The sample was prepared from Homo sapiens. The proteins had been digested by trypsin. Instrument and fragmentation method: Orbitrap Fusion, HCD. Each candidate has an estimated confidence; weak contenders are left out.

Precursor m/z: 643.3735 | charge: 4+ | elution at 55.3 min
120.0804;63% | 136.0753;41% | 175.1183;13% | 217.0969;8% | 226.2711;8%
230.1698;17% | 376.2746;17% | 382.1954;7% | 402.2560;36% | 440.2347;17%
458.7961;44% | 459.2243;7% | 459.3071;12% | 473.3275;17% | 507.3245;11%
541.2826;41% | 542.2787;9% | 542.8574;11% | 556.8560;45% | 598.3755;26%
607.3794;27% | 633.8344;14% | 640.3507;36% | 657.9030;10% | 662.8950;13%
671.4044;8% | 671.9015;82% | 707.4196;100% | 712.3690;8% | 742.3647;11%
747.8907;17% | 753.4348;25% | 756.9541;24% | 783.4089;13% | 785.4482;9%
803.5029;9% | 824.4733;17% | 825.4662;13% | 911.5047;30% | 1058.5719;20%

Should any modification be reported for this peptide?
Yes, it bears a TMT 6/10/11-plex tag on the N-terminus and a TMT 6/10/11-plex tag on K2.

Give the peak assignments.
120.0804 is imm F | 175.1183 is y1 | 230.1698 is cleaved tag | 402.2560 is b3²⁺ | 440.2347 is y4 | 458.7961 is b4²⁺ | 507.3245 is b5²⁺ | 541.2826 is y5 | 556.8560 is b6²⁺ | 598.3755 is b7-H2O²⁺ | 607.3794 is b7²⁺ | 640.3507 is y6 | 662.8950 is b8-H2O²⁺ | 671.9015 is b8²⁺ | 707.4196 is b9²⁺ | 753.4348 is y7 | 756.9541 is b10²⁺ | 803.5029 is b3 | 824.4733 is y8 | 911.5047 is y9 | 1058.5719 is y10

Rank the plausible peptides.
1. (tmt)-TK(tmt)DLPVTEAVFSALVTGHAR	very strong